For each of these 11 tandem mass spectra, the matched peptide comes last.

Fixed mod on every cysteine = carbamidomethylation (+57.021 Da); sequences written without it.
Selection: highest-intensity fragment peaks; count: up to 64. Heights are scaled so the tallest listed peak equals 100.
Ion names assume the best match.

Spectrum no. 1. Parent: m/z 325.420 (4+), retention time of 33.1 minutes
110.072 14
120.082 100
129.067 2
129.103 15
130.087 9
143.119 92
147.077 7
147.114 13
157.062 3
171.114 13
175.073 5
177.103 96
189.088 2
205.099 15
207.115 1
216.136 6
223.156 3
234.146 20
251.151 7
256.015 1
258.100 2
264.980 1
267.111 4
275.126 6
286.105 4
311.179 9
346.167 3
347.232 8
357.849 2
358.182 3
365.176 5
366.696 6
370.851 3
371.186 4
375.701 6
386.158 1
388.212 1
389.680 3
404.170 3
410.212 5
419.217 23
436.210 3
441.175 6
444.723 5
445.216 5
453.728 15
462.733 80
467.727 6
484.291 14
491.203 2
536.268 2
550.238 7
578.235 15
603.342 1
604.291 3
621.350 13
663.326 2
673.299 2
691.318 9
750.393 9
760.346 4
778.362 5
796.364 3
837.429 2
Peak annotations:
147.114 y1 +K
234.146 y2 +S
347.232 y3 +L
484.291 y4 +H
621.350 y5 +H
311.179 y5^2
750.393 y6 +E
375.701 y6^2
837.429 y7 +S
419.217 y7^2
462.733 y8^2 +S
536.268 y9^2 +F
357.849 y9^3
171.114 b2 +GL
129.103 y1-18
130.087 y1-17
216.136 y2-18
603.342 y5-18
366.696 y6-18^2
410.212 y7-18^2
453.728 y8-18^2
143.119 a2
147.077 int SS-28
157.062 int SS-18
175.073 int SS
177.103 int GF-28
205.099 int GF
223.156 int HL-28
251.151 int HL
267.111 int EH
275.126 int HH
386.158 int EHH-18
388.212 int HHL
404.170 int EHH
441.175 int SSEH
491.203 int SEHH
110.072 immonium H
120.082 immonium F
Peptide: GLGFSSEHHLSK
Confidence: confident, 99%
Could also be: none
Modifications: none; Molecular formula: C57H87N17O18; Organism: Homo sapiens

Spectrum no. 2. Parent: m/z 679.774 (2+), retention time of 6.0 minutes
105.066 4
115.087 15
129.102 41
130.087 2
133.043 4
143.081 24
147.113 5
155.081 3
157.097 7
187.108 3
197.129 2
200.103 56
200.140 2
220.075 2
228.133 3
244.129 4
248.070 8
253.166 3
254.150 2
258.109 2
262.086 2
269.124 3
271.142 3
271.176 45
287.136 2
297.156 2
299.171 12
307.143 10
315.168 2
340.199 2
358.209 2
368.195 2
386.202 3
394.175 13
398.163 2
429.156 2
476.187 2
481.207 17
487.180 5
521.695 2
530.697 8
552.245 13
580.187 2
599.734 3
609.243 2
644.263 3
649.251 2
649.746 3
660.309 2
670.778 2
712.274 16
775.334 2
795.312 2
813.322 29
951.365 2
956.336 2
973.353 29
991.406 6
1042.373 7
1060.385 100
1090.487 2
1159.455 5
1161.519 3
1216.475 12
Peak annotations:
147.113 y1 +K
307.143 y2 +C
394.175 y3 +S
481.207 y4 +S
552.245 y5 +A
712.274 y6 +C
813.322 y7 +T
973.353 y8 +C
487.180 y8^2
1060.385 y9 +S
530.697 y9^2
1159.455 y10 +V
1216.475 y11 +G
644.263 y12^2 +A
143.081 b2 +AA
200.103 b3 +G
299.171 b4 +V
386.202 b5 +S
129.102 y1-18
130.087 y1-17
795.312 y7-18
398.163 y7-18^2
1042.373 y9-18
521.695 y9-18^2
599.734 y11-18^2
368.195 b5-18
115.087 a2
271.176 a4
358.209 a5
670.778 precursor-18^2
157.097 int GV
187.108 int VS
220.075 int SC-28
228.133 int AGV
244.129 int GVS
248.070 int SC
262.086 int CT
315.168 int AGVS
133.043 immonium C(cam)
Peptide: AAGVSCTCASSCK
Confidence: probable, 90%
Could also be: none
Modifications: only the fixed ones; Molecular formula: C50H87N17O21S3; Organism: Homo sapiens

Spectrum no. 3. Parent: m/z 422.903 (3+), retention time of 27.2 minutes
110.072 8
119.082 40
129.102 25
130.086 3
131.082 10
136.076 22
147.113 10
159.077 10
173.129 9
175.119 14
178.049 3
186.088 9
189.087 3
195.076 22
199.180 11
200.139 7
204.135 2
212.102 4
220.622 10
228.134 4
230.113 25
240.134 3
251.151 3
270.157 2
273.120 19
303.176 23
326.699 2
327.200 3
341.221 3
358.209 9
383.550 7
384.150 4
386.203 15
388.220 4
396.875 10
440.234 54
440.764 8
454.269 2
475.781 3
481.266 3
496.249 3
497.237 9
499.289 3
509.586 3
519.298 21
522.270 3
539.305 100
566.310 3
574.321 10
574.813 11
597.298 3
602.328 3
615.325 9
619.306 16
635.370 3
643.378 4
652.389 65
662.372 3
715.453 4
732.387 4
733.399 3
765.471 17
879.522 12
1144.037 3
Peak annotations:
175.119 y1 +R
303.176 y2 +Q
440.234 y3 +H
220.622 y3^2
539.305 y4 +V
270.157 y4^2
652.389 y5 +I
326.699 y5^2
765.471 y6 +L
879.522 y7 +N
475.781 y8^2 +A
519.298 y9^2 +S
230.113 b2 +TQ
635.370 y5-17
574.321 y10-18^2
574.813 y10-17^2
212.102 b2-18
597.298 b6-18
131.082 int SA-28
159.077 int SA
186.088 int AN
200.139 int NL-28
228.134 int NL
273.120 int SAN
341.221 int NLI
386.203 int SANL
110.072 immonium H
Peptide: TQSANLIVHQR
Confidence: confident, 99%
Could also be: none
Modifications: none; Molecular formula: C53H91N19O17; Organism: Homo sapiens

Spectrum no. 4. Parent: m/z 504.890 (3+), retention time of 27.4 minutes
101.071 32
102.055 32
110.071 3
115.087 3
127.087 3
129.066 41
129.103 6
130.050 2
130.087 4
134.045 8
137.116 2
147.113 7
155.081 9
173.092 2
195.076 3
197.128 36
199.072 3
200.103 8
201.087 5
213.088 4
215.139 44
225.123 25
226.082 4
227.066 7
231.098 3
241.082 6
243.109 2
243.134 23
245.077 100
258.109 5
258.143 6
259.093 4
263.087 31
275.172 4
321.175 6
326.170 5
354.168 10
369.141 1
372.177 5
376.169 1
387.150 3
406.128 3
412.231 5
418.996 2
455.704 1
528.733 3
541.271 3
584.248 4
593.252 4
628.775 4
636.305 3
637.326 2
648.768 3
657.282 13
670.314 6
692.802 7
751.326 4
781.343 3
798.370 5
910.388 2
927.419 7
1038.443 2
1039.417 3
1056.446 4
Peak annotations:
147.113 y1 +K
275.172 y2 +Q
412.231 y3 +H
541.271 y4 +E
670.314 y5 +E
798.370 y6 +Q
927.419 y7 +E
1056.446 y8 +E
528.733 y8^2
593.252 y9^2 +E
628.775 y10^2 +A
657.282 y11^2 +G
692.802 y12^2 +A
129.066 b2 +GA
200.103 b3 +A
129.103 y1-18
130.087 y1-17
258.143 y2-17
781.343 y6-17
910.388 y7-17
455.704 y7-17^2
1038.443 y8-18
1039.417 y8-17
584.248 y9-18^2
648.768 y11-17^2
101.071 a2
258.109 int GAE
369.141 int EEQ-18
387.150 int EEQ
102.055 immonium E
110.071 immonium H
Peptide: GAAGAEEEQEEHQK
Confidence: confident, 99%
Could also be: none
Modifications: none; Molecular formula: C60H93N19O27; Organism: Homo sapiens

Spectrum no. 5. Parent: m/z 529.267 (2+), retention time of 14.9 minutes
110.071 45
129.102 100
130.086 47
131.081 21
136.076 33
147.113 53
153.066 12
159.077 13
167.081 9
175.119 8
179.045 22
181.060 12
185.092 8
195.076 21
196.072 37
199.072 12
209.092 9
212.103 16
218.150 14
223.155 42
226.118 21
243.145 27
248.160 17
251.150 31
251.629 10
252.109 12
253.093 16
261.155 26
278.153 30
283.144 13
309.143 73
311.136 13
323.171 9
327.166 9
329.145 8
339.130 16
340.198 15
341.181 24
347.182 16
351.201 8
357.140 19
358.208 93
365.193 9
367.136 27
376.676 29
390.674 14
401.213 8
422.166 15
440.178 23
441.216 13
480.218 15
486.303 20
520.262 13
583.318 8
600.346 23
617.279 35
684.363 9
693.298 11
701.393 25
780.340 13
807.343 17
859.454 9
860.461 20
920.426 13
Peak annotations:
147.113 y1 +K
261.155 y2 +N
358.208 y3 +P
486.303 y4 +K
600.346 y5 +N
701.393 y6 +T
351.201 y6^2
199.072 b2 +[Gln->pyro-Glu]-QS
357.140 b4 +GT
129.102 y1-18
130.086 y1-17
243.145 y2-18
340.198 y3-18
341.181 y3-17
583.318 y5-17
684.363 y6-17
181.060 b2-18
339.130 b4-18
440.178 b5-18
329.145 a4
520.262 precursor-18^2
Peptide: [Gln->pyro-Glu]-QSGTTNKPNK
Confidence: confident, 99%
Could also be: none
Modifications: cyclisation to pyroglutamate on the N-terminus; Molecular formula: C43H72N14O17; Organism: Homo sapiens

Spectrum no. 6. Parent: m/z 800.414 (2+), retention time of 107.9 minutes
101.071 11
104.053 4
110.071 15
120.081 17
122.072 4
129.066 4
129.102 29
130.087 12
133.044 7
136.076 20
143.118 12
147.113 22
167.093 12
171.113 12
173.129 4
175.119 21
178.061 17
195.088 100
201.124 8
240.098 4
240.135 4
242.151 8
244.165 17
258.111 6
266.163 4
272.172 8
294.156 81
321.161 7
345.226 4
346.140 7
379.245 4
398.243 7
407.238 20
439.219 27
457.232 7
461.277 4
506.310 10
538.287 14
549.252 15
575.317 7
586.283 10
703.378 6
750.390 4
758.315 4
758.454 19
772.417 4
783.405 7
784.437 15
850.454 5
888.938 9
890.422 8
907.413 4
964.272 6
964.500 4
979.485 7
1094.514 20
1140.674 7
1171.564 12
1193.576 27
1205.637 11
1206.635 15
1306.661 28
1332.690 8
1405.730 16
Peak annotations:
147.113 y1 +K
461.277 y4 +TNV
575.317 y5 +N
703.378 y6 +Q
850.454 y7 +F
979.485 y8 +E
1094.514 y9 +D
1193.576 y10 +V
1306.661 y11 +I
294.156 b2 +[Carbamyl]-HI
407.238 b3 +I
506.310 b4 +V
750.390 b6 +DE
129.102 y1-18
130.087 y1-17
266.163 a2
379.245 a3
457.232 int IVDE
101.071 immonium Q
110.071 immonium H
120.081 immonium F
Peptide: [Carbamyl]-HIIVDEFQNTNVK
Confidence: confident, 99%
Could also be: none
Modifications: carbamylation on the N-terminus; Molecular formula: C70H110N20O23; Organism: Homo sapiens

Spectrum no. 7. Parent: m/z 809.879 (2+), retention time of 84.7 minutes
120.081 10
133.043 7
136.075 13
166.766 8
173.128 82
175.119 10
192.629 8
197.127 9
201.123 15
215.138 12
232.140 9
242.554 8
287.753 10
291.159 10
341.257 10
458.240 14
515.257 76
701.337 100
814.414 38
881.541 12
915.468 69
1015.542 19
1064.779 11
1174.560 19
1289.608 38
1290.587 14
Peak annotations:
175.119 y1 +R
232.140 y2 +G
458.240 y4 +PE
515.257 y5 +G
701.337 y6 +W
814.414 y7 +I
915.468 y8 +T
1174.560 y10 +CV
1289.608 y11 +D
201.123 b2 +SL
173.128 a2
197.127 int TI-18
215.138 int TI
133.043 immonium C(cam)
Peptide: SLEDCVTIWGPEGR
Confidence: confident, 99%
Could also be: none
Modifications: only the fixed ones; Molecular formula: C69H107N19O24S; Organism: Homo sapiens

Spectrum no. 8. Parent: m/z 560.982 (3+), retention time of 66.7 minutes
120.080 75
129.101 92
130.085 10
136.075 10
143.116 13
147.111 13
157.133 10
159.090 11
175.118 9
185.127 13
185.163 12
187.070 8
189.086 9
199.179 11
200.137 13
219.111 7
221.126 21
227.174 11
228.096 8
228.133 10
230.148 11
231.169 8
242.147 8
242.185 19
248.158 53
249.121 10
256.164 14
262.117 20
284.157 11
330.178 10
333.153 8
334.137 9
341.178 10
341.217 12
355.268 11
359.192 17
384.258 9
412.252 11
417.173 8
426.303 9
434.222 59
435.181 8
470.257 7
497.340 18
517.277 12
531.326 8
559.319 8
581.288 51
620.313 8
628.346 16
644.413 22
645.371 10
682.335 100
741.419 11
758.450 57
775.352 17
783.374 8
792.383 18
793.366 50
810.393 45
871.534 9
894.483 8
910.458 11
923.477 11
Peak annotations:
147.111 y1 +K
248.158 y2 +T
434.222 y4 +GE
581.288 y5 +F
682.335 y6 +T
810.393 y7 +Q
923.477 y8 +I
242.185 b2 +LK
355.268 b3 +I
426.303 b4 +A
497.340 b5 +A
644.413 b6 +F
758.450 b7 +N
871.534 b8 +I
129.101 y1-18
130.085 y1-17
230.148 y2-18
359.192 y3-18
792.383 y7-18
793.366 y7-17
741.419 b7-17
157.133 int IA-28
185.127 int IA
187.070 int GE
200.137 int NI-28
219.111 int AF
221.126 int TF-28
228.133 int NI
242.147 int IQ
249.121 int TF
256.164 int IAA
262.117 int FN
333.153 int AFN
334.137 int FGE
384.258 int KIAA
435.181 int TFGE
120.080 immonium F
Peptide: LKIAAFNIQTFGETK
Confidence: confident, 99%
Could also be: none
Modifications: none; Molecular formula: C78H125N19O22; Organism: Homo sapiens

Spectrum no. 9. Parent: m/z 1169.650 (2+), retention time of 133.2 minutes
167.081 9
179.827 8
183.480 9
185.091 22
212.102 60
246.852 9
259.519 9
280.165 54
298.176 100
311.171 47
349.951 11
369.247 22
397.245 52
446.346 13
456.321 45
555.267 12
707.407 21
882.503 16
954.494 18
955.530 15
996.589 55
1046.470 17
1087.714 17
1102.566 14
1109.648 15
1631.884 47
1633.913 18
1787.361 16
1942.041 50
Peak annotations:
456.321 y4
996.589 y10
1631.884 y15
1942.041 y18 +PNV
185.091 b2 +PS
298.176 b3 +L
397.245 b4 +V
707.407 b7 +PNV
882.503 y9-17
167.081 b2-18
280.165 b3-18
369.247 a4
212.102 int PN
311.171 int VPN
Peptide: PSLVPNVPYFDLPAGLMAPLVK
Confidence: probable, 90%
Could also be: none
Modifications: none; Molecular formula: C112H176N24O28S; Organism: Homo sapiens

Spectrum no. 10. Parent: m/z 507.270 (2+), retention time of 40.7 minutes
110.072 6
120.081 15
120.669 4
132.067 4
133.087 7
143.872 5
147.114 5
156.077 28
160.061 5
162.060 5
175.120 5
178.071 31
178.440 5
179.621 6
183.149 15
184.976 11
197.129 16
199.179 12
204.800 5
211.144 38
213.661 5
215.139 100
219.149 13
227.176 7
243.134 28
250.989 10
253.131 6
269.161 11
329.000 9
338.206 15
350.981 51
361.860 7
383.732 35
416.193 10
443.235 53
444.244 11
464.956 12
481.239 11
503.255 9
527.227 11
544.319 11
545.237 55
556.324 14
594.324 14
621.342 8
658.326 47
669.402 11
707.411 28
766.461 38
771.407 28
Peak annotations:
156.077 y1 +H
269.161 y2 +I
416.193 y3 +M[Oxidation]
545.237 y4 +E
658.326 y5 +L
771.407 y6 +L
243.134 b2 +EI
481.239 y4-64
527.227 y4-18
594.324 y5-64
707.411 y6-64
338.206 b3-18
215.139 a2
503.255 int LLEM[Oxidation]
110.072 immonium H
Peptide: EILLEM[Oxidation]IH
Confidence: confident, 99%
Could also be: none
Modifications: oxidation on M6; Molecular formula: C45H76N10O14S; Organism: Homo sapiens

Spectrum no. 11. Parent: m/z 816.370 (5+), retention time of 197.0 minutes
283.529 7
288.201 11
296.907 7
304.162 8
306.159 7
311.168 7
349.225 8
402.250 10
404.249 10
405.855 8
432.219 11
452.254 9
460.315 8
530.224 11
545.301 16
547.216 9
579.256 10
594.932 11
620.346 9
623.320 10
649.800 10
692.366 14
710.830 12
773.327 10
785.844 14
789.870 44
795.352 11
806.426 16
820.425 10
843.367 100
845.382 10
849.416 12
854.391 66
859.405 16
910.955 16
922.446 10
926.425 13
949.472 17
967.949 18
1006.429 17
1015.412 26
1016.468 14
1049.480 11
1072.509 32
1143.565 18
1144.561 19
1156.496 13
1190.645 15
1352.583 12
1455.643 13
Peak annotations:
460.315 y4
620.346 y5 +C
806.426 y6 +W
1072.509 y8 +EH
1143.565 y9 +A
710.830 y11^2 +NY
789.870 y13^2 +SA
854.391 y14^2 +E
967.949 y16^2 +NI
1156.496 b10
1455.643 b12 +WL
785.844 b13^2 +D
843.367 b14^2 +D
594.932 b15^3 +P
1015.412 b17^2 +CS
845.382 y14-18^2
1006.429 b17-18^2
530.224 int DWLD
1144.561 y9 isotope
Peptide: AQSTCHDKLDWLDDPCSLNIESANYAEHWCSLLK picked at isotope +1
Confidence: probable, 90%
Could also be: none
Modifications: only the fixed ones; Molecular formula: C175H262N48O59S3

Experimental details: The sample was prepared from Homo sapiens. Ions fragmented via HCD.